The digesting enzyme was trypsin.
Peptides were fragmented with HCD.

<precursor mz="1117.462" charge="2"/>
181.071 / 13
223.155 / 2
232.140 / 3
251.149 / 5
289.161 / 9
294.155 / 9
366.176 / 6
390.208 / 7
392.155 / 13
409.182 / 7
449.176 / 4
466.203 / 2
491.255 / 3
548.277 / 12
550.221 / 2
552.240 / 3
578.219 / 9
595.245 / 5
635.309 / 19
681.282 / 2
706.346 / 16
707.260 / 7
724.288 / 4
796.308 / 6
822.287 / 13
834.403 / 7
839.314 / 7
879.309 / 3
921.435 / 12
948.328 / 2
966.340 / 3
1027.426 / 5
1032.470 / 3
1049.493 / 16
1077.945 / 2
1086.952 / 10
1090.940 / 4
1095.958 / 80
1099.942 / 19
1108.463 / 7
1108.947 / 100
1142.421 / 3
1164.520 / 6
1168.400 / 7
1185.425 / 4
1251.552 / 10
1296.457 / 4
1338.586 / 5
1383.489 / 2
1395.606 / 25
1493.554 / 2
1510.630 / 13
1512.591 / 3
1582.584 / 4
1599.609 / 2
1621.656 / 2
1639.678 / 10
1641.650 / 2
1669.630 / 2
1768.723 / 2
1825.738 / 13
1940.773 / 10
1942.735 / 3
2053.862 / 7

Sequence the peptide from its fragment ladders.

Precursor neutral mass is 2232.909 Da (m/z 1117.462, charge state 2+).

Series: y; read from: C-terminus; start: water plus a proton (19.018):
y2 232.140: +213.122 = a gap that could be G + R, or N + V
y3 289.161: +57.021 = G
y4 390.208: +101.047 = T
y5 491.255: +101.047 = T
y6 548.277: +57.022 = G
y7 635.309: +87.032 = S
y8 706.346: +71.037 = A
y9 834.403: +128.057 = Q
y10 921.435: +87.032 = S
y11 1049.493: +128.058 = Q
y12 1164.520: +115.027 = D
y13 1251.552: +87.032 = S
y14 1338.586: +87.034 = S
y15 1395.606: +57.020 = G
y16 1510.630: +115.024 = D
y17 1639.678: +129.048 = E
y18 1768.723: +129.045 = E
y19 1825.738: +57.015 = G
y20 1940.773: +115.035 = D
y21 2053.862: +113.089 = L/I
Gap from the last y ion to MH+: 180.05 = H with the terminal +43.01

b series (read from the N-terminus; start 1.007, a proton):
b1 181.071: +180.064 = H with the terminal +43.01
b2 294.155: +113.084 = L/I
b3 409.182: +115.027 = D
b4 466.203: +57.021 = G
b5 595.245: +129.042 = E
b6 724.288: +129.043 = E
b7 839.314: +115.026 = D
b(n) 1185.425: +346.111 = a gap that could be C(+57.02) + W
b(n) 1599.609: +414.184 = a gap (residues unknown)

Combined: [Carbamyl]-HLDGEEDGSSDQSQASGTTG<213.122>. These steps give only the mass of each gap. I and L are not distinguished.

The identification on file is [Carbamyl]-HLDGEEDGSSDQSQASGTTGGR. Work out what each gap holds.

213.122 = GR (calculated 213.123)
Peptide mass: 2232.912 Da (calculated).

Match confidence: near certain, 99%
Peak assignments:
b1: 181.071
y2: 232.140
y3: 289.161
b2: 294.155
y4: 390.208
b3: 409.182
b4: 466.203
y5: 491.255
y6: 548.277
b5: 595.245
y7: 635.309
y8: 706.346
b6: 724.288
y9: 834.403
b7: 839.314
y10: 921.435
y21^2+: 1027.426
y11-17: 1032.470
y11: 1049.493
precursor-18^2+: 1108.463
precursor-17^2+: 1108.947
y12: 1164.520
b11: 1185.425
y13: 1251.552
b12-17: 1296.457
y14: 1338.586
b13-17: 1383.489
y15: 1395.606
y16: 1510.630
b15-17: 1582.584
b15: 1599.609
y17-18: 1621.656
y17: 1639.678
b16-17: 1669.630
y18: 1768.723
y19: 1825.738
y20: 1940.773
y21: 2053.862